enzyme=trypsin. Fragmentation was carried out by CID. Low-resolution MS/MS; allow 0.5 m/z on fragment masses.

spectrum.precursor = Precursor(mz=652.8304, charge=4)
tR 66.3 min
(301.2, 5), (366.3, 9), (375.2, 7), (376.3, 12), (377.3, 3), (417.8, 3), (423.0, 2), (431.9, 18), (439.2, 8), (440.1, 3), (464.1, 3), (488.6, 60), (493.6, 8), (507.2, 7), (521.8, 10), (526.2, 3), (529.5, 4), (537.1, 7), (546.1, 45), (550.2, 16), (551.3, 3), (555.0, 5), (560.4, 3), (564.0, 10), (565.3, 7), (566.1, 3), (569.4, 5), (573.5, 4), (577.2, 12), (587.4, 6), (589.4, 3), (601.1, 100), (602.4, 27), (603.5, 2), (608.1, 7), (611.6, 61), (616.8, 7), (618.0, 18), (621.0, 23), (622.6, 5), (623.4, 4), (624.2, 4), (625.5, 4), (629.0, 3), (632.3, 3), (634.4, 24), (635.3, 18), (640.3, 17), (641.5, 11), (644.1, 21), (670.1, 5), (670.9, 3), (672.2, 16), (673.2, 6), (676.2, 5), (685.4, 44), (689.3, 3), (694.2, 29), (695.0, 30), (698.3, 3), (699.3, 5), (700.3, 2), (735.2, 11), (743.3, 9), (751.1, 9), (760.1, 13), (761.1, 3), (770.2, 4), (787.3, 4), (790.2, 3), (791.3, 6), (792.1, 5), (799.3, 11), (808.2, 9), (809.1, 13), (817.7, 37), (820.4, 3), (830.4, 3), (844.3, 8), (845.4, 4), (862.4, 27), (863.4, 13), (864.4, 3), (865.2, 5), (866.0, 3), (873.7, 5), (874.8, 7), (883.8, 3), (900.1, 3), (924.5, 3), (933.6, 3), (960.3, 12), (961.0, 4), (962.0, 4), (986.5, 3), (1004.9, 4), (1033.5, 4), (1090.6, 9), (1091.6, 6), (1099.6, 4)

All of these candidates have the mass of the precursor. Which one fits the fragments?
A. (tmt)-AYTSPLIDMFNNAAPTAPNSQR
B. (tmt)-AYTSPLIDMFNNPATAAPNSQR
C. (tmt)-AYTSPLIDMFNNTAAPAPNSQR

B ((tmt)-AYTSPLIDMFNNPATAAPNSQR). Looking at matched b and y ions, we get 14 for A, 17 for B and 14 for C.

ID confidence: very strong, 99%
Annotated peaks:
- b2+, 464.1
- y11++, 564.0
- b3+, 565.3
- b3+ iso1, 566.1
- y5+, 601.1
- y12++, 621.0
- b4-H2O+, 634.4
- y6+, 672.2
- y6+ iso1, 673.2
- y13++, 694.2
- y7+, 743.3
- y14++, 760.1
- b12++, 799.3
- y15++, 817.7
- y8+, 844.3
- y8+ iso1, 845.4
- b6+, 862.4
- b6+ iso1, 863.4
- b8+, 1090.6
- b8+ iso1, 1091.6